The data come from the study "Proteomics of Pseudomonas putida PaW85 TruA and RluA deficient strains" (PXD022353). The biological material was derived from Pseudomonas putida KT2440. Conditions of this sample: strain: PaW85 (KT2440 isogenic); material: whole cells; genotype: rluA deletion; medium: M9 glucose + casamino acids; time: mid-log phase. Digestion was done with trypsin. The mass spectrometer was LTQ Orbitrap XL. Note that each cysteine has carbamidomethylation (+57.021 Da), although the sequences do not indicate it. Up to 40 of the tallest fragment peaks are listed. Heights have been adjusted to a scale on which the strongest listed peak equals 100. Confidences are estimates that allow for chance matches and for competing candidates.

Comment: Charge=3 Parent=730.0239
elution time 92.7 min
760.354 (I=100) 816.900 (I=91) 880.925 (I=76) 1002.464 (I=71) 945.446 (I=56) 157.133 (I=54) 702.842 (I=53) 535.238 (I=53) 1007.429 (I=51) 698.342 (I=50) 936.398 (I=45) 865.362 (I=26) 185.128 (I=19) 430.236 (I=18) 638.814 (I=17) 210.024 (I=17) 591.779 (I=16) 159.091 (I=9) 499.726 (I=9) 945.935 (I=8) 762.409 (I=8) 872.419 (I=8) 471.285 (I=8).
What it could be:
1) ALNEQLDQSQSDLRDTQAR (0.90)
Modified residues: none; Matched intensity: 65%; Cleavages seen: 8 of 18; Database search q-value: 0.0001; Protein match: Signal transduction protein (htrG, Q88GT6); Species: Pseudomonas putida; Stretches of unproven order: A1-L2, S9-D12, L13-R19
Ion assignments: 157.133: a2+ | 185.128: b2+ | 430.236: y7++ | 638.814: y11++ | 702.842: y12++ | 760.354: y13++ | 816.900: y14++ | 872.419: y15-NH3++ | 880.925: y15++ | 945.446: y16++ | 1002.464: y17++